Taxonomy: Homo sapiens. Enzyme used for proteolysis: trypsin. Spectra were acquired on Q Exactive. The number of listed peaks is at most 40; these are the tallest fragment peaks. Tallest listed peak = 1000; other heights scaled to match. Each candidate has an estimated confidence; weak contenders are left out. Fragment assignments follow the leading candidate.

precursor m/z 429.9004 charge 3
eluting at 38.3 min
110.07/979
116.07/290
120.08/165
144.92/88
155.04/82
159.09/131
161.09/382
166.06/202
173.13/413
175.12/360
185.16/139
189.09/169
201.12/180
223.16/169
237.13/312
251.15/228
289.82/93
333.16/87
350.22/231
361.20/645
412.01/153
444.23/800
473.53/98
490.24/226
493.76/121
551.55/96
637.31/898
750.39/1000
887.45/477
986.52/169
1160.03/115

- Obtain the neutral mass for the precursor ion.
  First m/z − 1.00728, then × 3: 1286.679 Da.

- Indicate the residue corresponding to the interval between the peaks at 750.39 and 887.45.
  The gap amounts to 137.06; the matching residue is histidine (H) at residue mass 137.06.

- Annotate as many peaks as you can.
  175.12 y1, 361.20 y2, 490.24 y3, 637.31 y4, 750.39 y5, 887.45 y6, 444.23 y6²⁺, 986.52 y7, 493.76 y7²⁺, 189.09 b2, 161.09 a2, 173.13 int. SI-CO, 201.12 int. SI, 223.16 int. HL-CO, 237.13 int. VH, 251.15 int. HL, 350.22 int. IVH, 110.07 Imm-H, 120.08 Imm-F, 159.09 Imm-W

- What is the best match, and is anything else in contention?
  TSIVHLFEWR (99%)

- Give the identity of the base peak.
  You are looking at y5 at m/z 750.39, which corresponds to the last 5 residues (LFEWR), charge 1+.

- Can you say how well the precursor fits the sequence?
  The calculated m/z equals 429.8997; accordingly, the error equals +1.7 ppm.

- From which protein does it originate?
  Pancreatic alpha-amylase (AMY2A, P04746), residues 26 to 35; it is shared, with other genes numbering 2.

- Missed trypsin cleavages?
  Zero missed sites.